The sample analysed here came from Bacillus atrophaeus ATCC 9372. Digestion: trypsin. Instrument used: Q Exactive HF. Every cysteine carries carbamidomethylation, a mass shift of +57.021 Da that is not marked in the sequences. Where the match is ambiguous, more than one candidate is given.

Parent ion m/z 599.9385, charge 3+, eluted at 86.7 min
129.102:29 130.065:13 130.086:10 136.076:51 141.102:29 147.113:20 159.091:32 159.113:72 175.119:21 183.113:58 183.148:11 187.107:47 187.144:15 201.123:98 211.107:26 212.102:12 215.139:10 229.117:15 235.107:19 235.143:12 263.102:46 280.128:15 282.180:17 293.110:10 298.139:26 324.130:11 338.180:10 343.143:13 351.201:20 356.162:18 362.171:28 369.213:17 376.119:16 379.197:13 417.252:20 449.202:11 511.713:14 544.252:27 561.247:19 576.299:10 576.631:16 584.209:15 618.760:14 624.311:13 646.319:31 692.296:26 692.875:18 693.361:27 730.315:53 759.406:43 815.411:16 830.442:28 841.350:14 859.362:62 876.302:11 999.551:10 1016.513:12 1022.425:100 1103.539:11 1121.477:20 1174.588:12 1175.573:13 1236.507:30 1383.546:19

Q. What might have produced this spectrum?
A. EVSVFDVYEGEHMEK - very strong

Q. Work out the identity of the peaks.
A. 147.113 = y1; 544.252 = y4; 730.315 = y6; 859.362 = y7; 1022.425 = y8; 511.713 = y8^2; 1121.477 = y9; 561.247 = y9^2; 1236.507 = y10; 618.760 = y10^2; 692.296 = y11^2; 229.117 = b2; 129.102 = y1-H2O; 130.086 = y1-NH3; 841.350 = y7-H2O; 211.107 = b2-H2O; 298.139 = b3-H2O; 201.123 = a2; 324.130 = int(GEH); 362.171 = int(VFD); 449.202 = int(SVFD); 136.076 = Imm-Y
Probably co-isolated: APGGMPIASWALNDGGKR (3+), giving 175.119 = y1; 417.252 = y4; 624.311 = b7; 646.319 = y6; 759.406 = y7; 830.442 = y8; 1174.588 = y11